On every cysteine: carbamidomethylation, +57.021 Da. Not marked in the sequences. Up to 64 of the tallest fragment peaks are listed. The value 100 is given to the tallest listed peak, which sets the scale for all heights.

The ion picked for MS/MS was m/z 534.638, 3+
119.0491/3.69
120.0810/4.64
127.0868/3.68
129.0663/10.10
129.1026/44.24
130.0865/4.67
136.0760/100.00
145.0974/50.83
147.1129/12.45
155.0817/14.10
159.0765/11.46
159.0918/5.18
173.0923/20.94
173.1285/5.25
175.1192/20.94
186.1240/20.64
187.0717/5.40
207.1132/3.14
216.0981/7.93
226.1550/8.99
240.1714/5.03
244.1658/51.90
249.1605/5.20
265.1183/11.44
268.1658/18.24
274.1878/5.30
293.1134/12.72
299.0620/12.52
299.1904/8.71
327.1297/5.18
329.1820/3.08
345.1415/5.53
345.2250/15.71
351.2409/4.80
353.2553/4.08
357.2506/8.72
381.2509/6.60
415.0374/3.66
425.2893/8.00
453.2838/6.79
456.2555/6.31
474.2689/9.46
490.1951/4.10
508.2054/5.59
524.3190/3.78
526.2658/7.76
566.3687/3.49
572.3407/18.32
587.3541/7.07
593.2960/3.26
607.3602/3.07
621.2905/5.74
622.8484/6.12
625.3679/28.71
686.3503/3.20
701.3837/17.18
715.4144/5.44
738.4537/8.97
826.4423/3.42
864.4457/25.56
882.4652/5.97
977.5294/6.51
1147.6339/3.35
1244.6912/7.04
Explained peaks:
136.0760 immonium Y
244.1658 y2
145.0974 a2
129.1026 y1-H2O
625.3679 b7
864.4457 y7
173.0923 b2
186.1240 int GK
572.3407 y5
268.1658 int PGI
701.3837 y6
155.0817 b2-H2O
293.1134 int YE
147.1129 y1
265.1183 int YE-CO
129.0663 int AG
226.1550 y2-H2O
738.4537 b8
357.2506 y3
216.0981 int SQ
1244.6912 y11
381.2509 int PGII
977.5294 y8
622.8484 y11(2+)
508.2054 int YESQ
345.1415 int ESQ
327.1297 int ESQ-H2O
130.0865 y1-NH3
1147.6339 y10
329.1820 int SQL
607.3602 b7-H2O
Putative peptide: TAGKPGIIYESQLPK
P(correct): 0.99
Modifications: none | Elemental formula: C73H120N18O22 | Theoretical neutral mass: 1600.8825 Da | Order taken from the database: T1-A2, G3-K4, G6-I7, S11-Q12

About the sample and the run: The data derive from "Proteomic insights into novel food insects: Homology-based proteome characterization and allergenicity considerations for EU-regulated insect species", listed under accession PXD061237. Sample conditions: material: dried whole insect powder. The proteins had been digested by trypsin. Spectra from Q Exactive HF.